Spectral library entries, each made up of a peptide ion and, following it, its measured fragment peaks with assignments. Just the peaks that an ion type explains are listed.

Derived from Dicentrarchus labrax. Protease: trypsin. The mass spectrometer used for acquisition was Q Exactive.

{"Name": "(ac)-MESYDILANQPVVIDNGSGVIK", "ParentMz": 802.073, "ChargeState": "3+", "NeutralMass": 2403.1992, "mz": [169.134, 174.058, 186.087, 197.129, 199.071, 201.123, 217.082, 229.118, 243.109, 260.197, 279.098, 296.197, 303.101, 314.146, 342.202, 362.135, 366.130, 372.122, 390.133, 413.238, 427.230, 495.172, 535.186, 553.196, 560.340, 668.223, 674.383, 781.311, 789.409, 902.494, 1001.562, 1100.636, 1197.684, 1510.823], "intensity": [29, 48, 9, 25, 33, 21, 8, 16, 19, 11, 9, 13, 39, 10, 12, 10, 27, 53, 26, 7, 11, 25, 18, 14, 14, 21, 30, 12, 48, 55, 59, 15, 100, 11], "annotation": ["int PV-CO", "b(1)+", "int AN", "int PV", "int ES-H2O", "int DI-CO", "int ES", "int DI", "int NQ", "y(2)+", "int YD", "int PVV", "b(2)+", "int ANQ", "int DIL", "a(3)+", "int SYD", "b(3)-H2O+", "b(3)+", "int DILA", "int LANQ", "int ESYD", "b(4)-H2O+", "b(4)+", "y(6)+", "b(5)+", "y(7)+", "b(6)+", "y(8)+", "y(9)+", "y(10)+", "y(11)+", "y(12)+", "y(15)+"]}
Conf.: confident

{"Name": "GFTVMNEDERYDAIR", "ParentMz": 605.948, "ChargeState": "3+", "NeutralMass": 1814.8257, "mz": [136.076, 173.129, 175.119, 177.102, 183.113, 201.123, 205.097, 288.134, 306.145, 359.240, 461.742, 637.329, 640.796, 706.318, 755.852, 806.376], "intensity": [72, 58, 75, 100, 11, 15, 30, 25, 20, 50, 40, 20, 22, 59, 46, 32], "annotation": ["immonium Y", "int TV-CO", "y(1)+", "a(2)+", "int TV-H2O", "int TV", "b(2)+", "b(3)-H2O+", "b(3)+", "y(3)+", "y(7)++", "y(5)+", "y(10)++", "y(11)++", "y(12)++", "y(13)++"]}
Conf.: confident